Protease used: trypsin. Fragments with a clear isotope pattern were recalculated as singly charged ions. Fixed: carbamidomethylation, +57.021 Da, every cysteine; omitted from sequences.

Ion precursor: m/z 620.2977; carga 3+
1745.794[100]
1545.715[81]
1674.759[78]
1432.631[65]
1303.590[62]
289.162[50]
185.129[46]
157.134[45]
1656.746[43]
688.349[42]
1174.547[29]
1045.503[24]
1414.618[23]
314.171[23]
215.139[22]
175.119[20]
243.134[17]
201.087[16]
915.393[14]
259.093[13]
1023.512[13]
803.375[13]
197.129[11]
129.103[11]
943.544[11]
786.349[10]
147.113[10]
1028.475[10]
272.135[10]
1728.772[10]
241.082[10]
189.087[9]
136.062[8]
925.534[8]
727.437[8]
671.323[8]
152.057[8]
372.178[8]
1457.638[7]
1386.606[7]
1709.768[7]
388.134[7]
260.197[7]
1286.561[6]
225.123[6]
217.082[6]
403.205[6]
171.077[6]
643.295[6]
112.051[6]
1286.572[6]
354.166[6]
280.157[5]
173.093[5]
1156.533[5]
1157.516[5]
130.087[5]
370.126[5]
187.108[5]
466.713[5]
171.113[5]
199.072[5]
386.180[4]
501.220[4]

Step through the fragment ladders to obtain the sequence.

The precursor is at m/z 620.2977, its charge is 3+, and its neutral mass is 1857.871 Da.

The y ions, taken from the C-terminus, build up from water plus a proton (19.018):
y1 175.119: +156.101 = R
y2 289.162: +114.043 = N
y3 403.205: +114.043 = N
y5 688.349: +285.144 = a gap (could be E + R, or V + W, in either order)
y6 803.375: +115.026 = tentatively D
y8 1045.503: +242.128 = a gap (could be E + L/I, or K + N, in either order)
y9 1174.547: +129.044 = E
y10 1303.590: +129.043 = E
y11 1432.631: +129.041 = E
y12 1545.715: +113.084 = L/I
y13 1674.759: +129.044 = E
y14 1745.794: +71.035 = A
Last y -> MH+ (whole peptide): 113.08 = L/I

Start at 1.007 (a proton) and follow the b series from the N-terminus:
b2 185.129: +184.122 = a gap (could be A + L/I, in either order)
b3 314.171: +129.042 = E

Result: LAELEEE[gap 242.128][gap 115.026][gap 285.144]NNR, incomplete where a mass is shown. L = Leu or Ile.

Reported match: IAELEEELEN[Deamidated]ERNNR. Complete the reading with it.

Gap 242.128 -> LE (242.127)
Gap 115.026 -> N[Deamidated] (115.027)
Gap 285.144 -> ER (285.144)
Peptide mass: 1857.870 Da (calculated).

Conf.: 0.95
Labelled peaks:
y14	1745.794
y12	1545.715
y13	1674.759
y11	1432.631
y10	1303.590
y2	289.162
b2	185.129
a2	157.134
y13-H2O	1656.746
y5	688.349
y9	1174.547
y8	1045.503
y11-H2O	1414.618
b3	314.171
int(EL-CO)	215.139
y1	175.119
int(EL)	243.134
int(AE)	201.087
y7-NH3	915.393
int(EE)	259.093
y6	803.375
y6-NH3	786.349
y8-NH3	1028.475
y2-NH3	272.135
y14-NH3	1728.772
int(EE-H2O)	241.082
y5-NH3	671.323
int(ELE)	372.178
int(EEE)	388.134
y10-NH3	1286.561
int(EL-H2O)	225.123
y3	403.205
y10-H2O++	643.295
int(ELE-H2O)	354.166
y4++	280.157
int(AE-CO)	173.093
y9-H2O	1156.533
y9-NH3	1157.516
int(EEE-H2O)	370.126
y7++	466.713
y3-NH3	386.180
int(ELEE)	501.220